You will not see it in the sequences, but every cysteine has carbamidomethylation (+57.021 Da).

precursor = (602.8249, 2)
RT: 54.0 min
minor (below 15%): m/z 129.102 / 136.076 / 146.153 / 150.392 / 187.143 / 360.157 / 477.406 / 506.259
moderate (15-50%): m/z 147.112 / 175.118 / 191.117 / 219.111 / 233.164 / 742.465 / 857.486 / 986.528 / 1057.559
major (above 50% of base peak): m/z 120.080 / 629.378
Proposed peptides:
1) FAEDLPLMLR [high]
Chemical formula: C55H89N13O15S
Monoisotopic mass: 1203.6322 Da
Precursor error: +2.5 ppm
Explained intensity: 74%
Cleavages seen: 6 of 9
Residues whose order the peaks leave open: P6-L9
Explained peaks: y1 = 175.118; y5 = 629.378; y6 = 742.465; y7 = 857.486; y8 = 986.528; y9 = 1057.559; b2 = 219.111; a2 = 191.117; Imm-F = 120.080

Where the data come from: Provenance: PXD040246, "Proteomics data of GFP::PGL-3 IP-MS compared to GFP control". Taxonomy: Caenorhabditis elegans. The sample: material: embryos; treatment: heat stress (26 °C); extract: GFP-Trap immunoprecipitation. Protein cleavage by trypsin. Spectra were recorded on Orbitrap Exploris 480 using HCD fragmentation.